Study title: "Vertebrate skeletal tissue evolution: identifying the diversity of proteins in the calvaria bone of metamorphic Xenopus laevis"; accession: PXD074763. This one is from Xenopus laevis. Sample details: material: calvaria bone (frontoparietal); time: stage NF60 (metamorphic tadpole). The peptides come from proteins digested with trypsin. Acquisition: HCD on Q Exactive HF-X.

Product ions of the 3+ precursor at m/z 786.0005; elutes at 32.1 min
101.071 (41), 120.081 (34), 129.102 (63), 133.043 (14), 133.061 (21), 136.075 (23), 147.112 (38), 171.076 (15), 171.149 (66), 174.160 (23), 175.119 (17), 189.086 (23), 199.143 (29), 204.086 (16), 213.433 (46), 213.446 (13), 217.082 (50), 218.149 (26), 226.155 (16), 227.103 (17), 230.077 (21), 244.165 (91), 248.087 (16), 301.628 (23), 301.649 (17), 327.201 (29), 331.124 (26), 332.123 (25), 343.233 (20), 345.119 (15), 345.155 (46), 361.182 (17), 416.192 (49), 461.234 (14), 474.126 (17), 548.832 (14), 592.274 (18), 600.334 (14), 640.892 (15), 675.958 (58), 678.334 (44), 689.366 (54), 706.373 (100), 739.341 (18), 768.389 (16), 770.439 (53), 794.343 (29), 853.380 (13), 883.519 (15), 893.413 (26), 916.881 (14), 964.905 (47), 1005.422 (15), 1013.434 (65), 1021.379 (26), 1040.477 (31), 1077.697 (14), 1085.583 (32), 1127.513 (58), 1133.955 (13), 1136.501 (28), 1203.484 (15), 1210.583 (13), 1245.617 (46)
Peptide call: TDNPPEC(cam)YKDGPENFMNEAK, firm
Calculated monoisotopic mass: 2354.9784 Da
Mass error: +0.6 ppm
Matched intensity: 29%
Measured neutral mass: 2354.980 Da
Annotated peaks: 1013.43 y17 2+, 129.10 y1-H2O, 675.96 y17 3+, 217.08 b2, 964.91 y16 2+, 147.11 y1, 120.08 immonium F, 1136.50 y10, 331.12 b3, 218.15 y2, 189.09 a2, 136.08 immonium Y, 592.27 y5, 739.34 y6, 461.23 y4, 133.04 immonium C(cam), 853.38 y7